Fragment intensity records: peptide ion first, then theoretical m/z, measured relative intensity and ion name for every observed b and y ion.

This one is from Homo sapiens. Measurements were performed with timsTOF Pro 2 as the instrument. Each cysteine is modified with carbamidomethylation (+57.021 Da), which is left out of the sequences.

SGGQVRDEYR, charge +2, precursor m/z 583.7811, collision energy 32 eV
330.141  100 b4;
338.182  90 y2;
429.209  62 b5;
467.225  51 y3;
582.252  52 y4;
585.310  66 b6;
700.337  18 b7;
829.380  96 b8;
992.443  34 b9

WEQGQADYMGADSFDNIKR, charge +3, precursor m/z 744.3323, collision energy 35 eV
303.214  50 y2;
316.129  56 b2;
396.722  28 y6(2+);
416.298  38 y3;
440.238  65 y7(2+);
444.188  42 b3;
497.751  48 y8(2+);
501.209  28 b4;
530.341  68 y4;
533.270  25 y9(2+);
561.781  44 y10(2+);
627.301  40 y11(2+);
629.268  55 b5;
645.368  9 y5;
708.832  89 y12(2+);
766.346  22 y13(2+);
792.436  30 y6;
801.865  52 y14(2+);
815.332  59 b7;
879.468  58 y7;
894.404  90 y16(2+);
958.434  46 y17(2+);
978.395  25 b8;
994.495  62 y8;
1022.955  19 y18(2+);
1065.532  32 y9;
1122.554  100 y10;
1253.594  10 y11;
1416.658  61 y12

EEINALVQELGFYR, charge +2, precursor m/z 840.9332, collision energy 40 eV
259.092  49 b2;
338.182  81 y2;
372.177  10 b3;
485.251  36 y3;
542.272  39 y4;
557.257  64 b5;
655.356  10 y5;
670.341  14 b6;
769.409  46 b7;
784.399  26 y6;
897.468  10 b8;
912.457  10 y7;
1011.526  31 y8;
1026.510  10 b9;
1124.610  100 y9;
1195.647  23 y10;
1309.690  21 y11;
1422.774  29 y12

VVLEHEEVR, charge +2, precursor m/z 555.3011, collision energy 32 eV
274.187  39 y2;
312.228  56 b3;
403.230  15 y3;
532.273  58 y4;
578.330  17 b5;
669.331  86 y5;
707.372  36 b6;
798.374  100 y6;
836.415  8 b7;
911.458  7 y7;
1010.527  21 y8

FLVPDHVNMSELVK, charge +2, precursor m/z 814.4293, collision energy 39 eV
147.113  47 y1;
261.160  29 b2;
359.265  91 y3;
360.228  77 b3;
575.340  57 y5;
706.380  99 y6;
709.367  58 b6;
808.435  64 b7;
820.423  47 y7;
919.492  34 y8;
1056.551  26 y9;
1171.578  27 y10;
1268.630  100 y11;
1269.593  13 b11;
1367.699  70 y12;
1382.677  29 b12;
1481.746  13 b13

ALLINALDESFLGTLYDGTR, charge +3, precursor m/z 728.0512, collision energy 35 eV
298.213  100 b3;
333.188  84 y3;
611.278  66 y5;
724.362  31 y6;
882.432  11 y8;
995.516  42 y9;
1040.562  12 b10

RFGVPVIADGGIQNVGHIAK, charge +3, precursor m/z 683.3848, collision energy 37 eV
279.163  11 b5(2+);
304.177  14 b2;
331.234  3 y3;
361.198  8 b3;
385.240  27 b7(2+);
420.758  26 b8(2+);
433.746  19 y8(2+);
460.267  33 b4;
468.293  6 y4;
490.288  13 y9(2+);
506.782  13 b10(2+);
525.314  27 y5;
547.309  6 y11(2+);
557.319  3 b5;
624.383  7 y6;
640.341  3 y13(2+);
655.864  16 b13(2+);
656.388  100 b6;
696.883  7 y14(2+);
738.426  14 y7;
762.420  11 b15(2+);
769.472  9 b7;
840.509  6 b8;
859.460  16 b17(2+);
866.484  9 y8;
955.536  15 b9;
979.568  14 y9;
1012.557  20 b10;
1036.590  3 y10;
1069.579  10 b11;
1093.611  9 y11;
1182.663  9 b12;
1208.638  19 y12;
1279.675  18 y13;
1310.722  3 b13;
1523.833  3 b15;
1580.854  3 b16

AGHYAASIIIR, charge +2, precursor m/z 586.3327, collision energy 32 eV
266.125  45 b3;
288.203  16 y2;
401.287  28 y3;
429.188  42 b4;
500.225  15 b5;
514.371  13 y4;
571.262  22 b6;
601.403  54 y5;
658.294  11 b7;
672.440  72 y6;
743.477  100 y7;
884.462  6 b9;
906.541  69 y8;
1043.600  7 y9;
1100.621  27 y10

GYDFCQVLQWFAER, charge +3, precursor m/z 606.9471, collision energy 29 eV
375.199  55 y3;
522.267  80 y4;
708.346  100 y5;
836.405  59 y6;
949.489  24 y7

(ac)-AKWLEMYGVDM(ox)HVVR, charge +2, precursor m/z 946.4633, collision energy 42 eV
428.229  12 b3;
541.313  65 b4;
657.350  47 y5;
670.356  14 b5;
772.377  47 y6;
801.396  56 b6;
871.445  28 y7;
928.467  38 y8;
964.460  34 b7;
1021.481  39 b8;
1091.530  86 y9;
1120.550  38 b9;
1222.571  100 y10;
1235.577  13 b10;
1351.613  24 y11;
1464.697  25 y12

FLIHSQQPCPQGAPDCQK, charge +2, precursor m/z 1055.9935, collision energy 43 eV
261.160  70 b2;
435.202  37 y3;
511.303  46 b4;
550.229  67 y4;
598.335  85 b5;
647.282  67 y5;
718.319  33 y6;
726.393  22 b6;
775.340  18 y7;
854.452  57 b7;
1000.452  30 y9;
1257.535  36 y11;
1336.647  100 b11;
1385.594  45 y12;
1393.668  39 b12;
1464.705  34 b13;
1513.652  67 y13;
1676.785  16 b15